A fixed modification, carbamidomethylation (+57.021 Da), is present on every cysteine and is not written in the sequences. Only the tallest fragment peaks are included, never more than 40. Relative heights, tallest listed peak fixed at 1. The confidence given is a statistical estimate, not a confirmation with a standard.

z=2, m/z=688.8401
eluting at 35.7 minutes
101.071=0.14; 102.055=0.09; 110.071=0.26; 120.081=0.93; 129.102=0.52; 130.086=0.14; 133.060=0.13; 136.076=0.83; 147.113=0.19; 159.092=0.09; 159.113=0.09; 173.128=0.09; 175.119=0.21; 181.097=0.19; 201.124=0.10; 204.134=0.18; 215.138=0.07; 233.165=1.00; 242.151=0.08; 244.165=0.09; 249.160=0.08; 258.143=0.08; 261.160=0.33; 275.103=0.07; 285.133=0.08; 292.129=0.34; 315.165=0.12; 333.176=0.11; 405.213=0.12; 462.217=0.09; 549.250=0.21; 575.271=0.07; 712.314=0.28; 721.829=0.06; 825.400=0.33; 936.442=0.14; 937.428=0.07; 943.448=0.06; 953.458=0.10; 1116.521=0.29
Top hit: FIYQLYSEEGK
How sure: very high, 99%
Formula: C65H93N13O20
Mass error: -0.2 ppm
Cleavages seen: 9 of 10
Protein match: ATP-dependent 6-phosphofructokinase, platelet type (PFKP, Q01813)
Location: 649-659
Species: Homo sapiens
Neutral mass: 1375.666 Da
Order not shown by the fragments: F1-I2
Matched peaks: 233.17 [a2]; 120.08 [imm(F)]; 136.08 [imm(Y)]; 129.10 [y1-H2O]; 292.13 [int(YQ)]; 261.16 [b2]; 825.40 [y7]; 1116.52 [y9]; 712.31 [y6]; 549.25 [y5]; 147.11 [y1]; 204.13 [y2]; 130.09 [y1-NH3]; 101.07 [imm(Q)]; 315.17 [y3-H2O]; 405.21 [int(IYQ)]; 333.18 [y3]; 953.46 [y8]; 462.22 [y4]; 102.06 [imm(E)]; 242.15 [int(QL)]

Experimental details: This sample is of Homo sapiens origin. Experimental condition: run type: fraction series; strain: MHCC97H; material: cells; health: hepatocellular carcinoma; method: Q Exactive, data-dependent LC-MS/MS. Fragmentation used: HCD.